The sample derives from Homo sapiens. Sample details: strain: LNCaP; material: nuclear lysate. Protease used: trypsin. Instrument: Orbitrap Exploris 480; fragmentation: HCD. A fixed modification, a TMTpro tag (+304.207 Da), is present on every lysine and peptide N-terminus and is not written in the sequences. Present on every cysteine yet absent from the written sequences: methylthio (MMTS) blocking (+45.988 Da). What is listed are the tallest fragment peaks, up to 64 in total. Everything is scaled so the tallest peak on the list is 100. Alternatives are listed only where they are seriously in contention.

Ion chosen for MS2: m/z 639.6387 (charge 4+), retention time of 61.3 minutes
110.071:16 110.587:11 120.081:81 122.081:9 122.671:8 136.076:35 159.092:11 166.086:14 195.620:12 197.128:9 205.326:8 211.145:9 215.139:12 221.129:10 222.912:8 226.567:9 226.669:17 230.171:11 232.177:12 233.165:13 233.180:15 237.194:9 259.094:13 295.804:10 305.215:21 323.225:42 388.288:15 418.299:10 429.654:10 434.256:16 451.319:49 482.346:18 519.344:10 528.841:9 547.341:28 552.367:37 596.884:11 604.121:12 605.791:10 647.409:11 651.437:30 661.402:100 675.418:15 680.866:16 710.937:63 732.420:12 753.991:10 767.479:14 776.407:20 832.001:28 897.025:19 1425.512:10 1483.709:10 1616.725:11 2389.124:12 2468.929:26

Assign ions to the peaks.
305.215 tag ion, 418.299 b1, 451.319 y1, 482.346 b3 2+, 552.367 y2, 596.884 b6 2+, 651.437 y3, 661.402 b7 2+, 710.937 b8 2+, 767.479 b9 2+, 832.001 b10 2+

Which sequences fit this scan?
LIKGDGEVLEEIVTK (confidence 0.99)

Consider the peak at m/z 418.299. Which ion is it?
m/z 418.299: b1, the first residue (L), charge 1+.

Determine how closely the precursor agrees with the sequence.
With a calculated m/z of 639.6424, the error comes to -5.7 ppm.

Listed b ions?
b1, b3, b6, b7, b8, b9 and b10.

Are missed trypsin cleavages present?
1 (after K3).